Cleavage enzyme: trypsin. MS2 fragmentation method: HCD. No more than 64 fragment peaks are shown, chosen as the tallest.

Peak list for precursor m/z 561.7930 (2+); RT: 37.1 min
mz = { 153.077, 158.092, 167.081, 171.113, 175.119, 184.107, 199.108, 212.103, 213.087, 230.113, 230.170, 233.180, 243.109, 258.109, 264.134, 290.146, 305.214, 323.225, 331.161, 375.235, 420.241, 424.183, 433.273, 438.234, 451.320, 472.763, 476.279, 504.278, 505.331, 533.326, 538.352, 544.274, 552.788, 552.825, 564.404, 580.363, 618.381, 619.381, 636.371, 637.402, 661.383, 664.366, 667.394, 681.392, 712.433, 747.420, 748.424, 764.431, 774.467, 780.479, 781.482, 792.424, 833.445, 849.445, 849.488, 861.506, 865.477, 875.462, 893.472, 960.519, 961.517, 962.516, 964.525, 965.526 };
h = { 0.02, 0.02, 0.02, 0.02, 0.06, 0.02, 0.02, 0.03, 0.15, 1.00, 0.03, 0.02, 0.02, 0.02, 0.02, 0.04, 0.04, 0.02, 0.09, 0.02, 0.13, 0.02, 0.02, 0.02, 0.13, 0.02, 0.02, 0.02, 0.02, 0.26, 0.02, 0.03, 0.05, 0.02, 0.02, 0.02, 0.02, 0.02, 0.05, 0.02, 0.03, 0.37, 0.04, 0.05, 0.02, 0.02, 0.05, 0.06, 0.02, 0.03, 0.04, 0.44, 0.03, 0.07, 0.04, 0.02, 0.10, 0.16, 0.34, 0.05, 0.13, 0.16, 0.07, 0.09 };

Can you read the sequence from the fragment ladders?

Taking the precursor at m/z 561.7930 with its charge of 2+, we get a neutral mass of 1121.571 Da.

b ions, from the N-terminus, starting at a proton (1.007):
b1 420.241: +419.234 = D with the terminal +304.21
b2 533.326: +113.085 = L/I
b3 664.366: +131.040 = M
b4 792.424: +128.058 = Q
b5 893.472: +101.048 = T
Delta mass, final b ion to full peptide (MH+ minus water): 211.10 = a gap (could be N + P, in either order)

What the steps support is [TMTpro]-DLMQT(211.10 Da); they leave the rest open. L is written for L/I.

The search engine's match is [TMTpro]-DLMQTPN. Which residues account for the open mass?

211.10 = PN (calculated 211.096)
Peptide mass: 1121.571 Da (calculated).

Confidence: highly likely
Annotation:
internal-TP-CO 171.113
internal-TP 199.108
y2-H2O 212.103
y2-NH3 213.087
y2 230.113
whole tag 305.214
y3 331.161
b1 420.241
a2 505.331
b2 533.326
parent-H2O 2+ 552.788
a3 636.371
b3 664.366
a4 764.431
b4 792.424
a5 865.477
b5-H2O 875.462
b5 893.472